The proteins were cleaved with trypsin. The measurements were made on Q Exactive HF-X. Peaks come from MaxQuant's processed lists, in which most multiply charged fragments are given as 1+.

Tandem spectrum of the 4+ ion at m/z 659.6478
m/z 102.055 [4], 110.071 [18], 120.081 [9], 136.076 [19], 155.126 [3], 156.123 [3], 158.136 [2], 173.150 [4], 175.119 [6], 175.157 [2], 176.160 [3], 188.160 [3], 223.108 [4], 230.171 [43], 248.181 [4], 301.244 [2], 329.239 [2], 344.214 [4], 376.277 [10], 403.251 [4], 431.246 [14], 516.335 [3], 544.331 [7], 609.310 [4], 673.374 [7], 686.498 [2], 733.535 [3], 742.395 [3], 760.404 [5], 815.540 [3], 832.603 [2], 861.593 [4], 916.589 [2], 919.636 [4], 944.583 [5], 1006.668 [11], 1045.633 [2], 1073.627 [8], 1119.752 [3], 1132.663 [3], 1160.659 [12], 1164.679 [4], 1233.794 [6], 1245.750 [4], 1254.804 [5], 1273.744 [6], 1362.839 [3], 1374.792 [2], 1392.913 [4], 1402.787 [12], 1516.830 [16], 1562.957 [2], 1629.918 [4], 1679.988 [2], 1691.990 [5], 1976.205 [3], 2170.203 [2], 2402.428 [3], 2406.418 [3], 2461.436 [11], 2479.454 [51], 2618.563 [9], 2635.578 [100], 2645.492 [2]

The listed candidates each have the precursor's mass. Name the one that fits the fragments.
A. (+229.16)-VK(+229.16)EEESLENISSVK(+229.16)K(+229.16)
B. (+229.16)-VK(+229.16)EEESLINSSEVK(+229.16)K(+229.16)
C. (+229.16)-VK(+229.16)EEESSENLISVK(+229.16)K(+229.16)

A fits best.

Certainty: very high, 99%
Identified fragments:
376.277	y1
733.535	y2
832.603	y3
919.636	y4
1006.668	y5
1119.752	y6
1233.794	y7
1362.839	y8
1562.957	y10
1691.990	y11
329.239	b1
686.498	b2
815.540	b3
944.583	b4
1073.627	b5
1160.659	b6
1273.744	b7
1402.787	b8
1516.830	b9
1629.918	b10
301.244	a1
916.589	a4
1045.633	a5
1132.663	a6
1245.750	a7
1374.792	a8
2635.578	prec
102.055	imm E
230.171	tag ion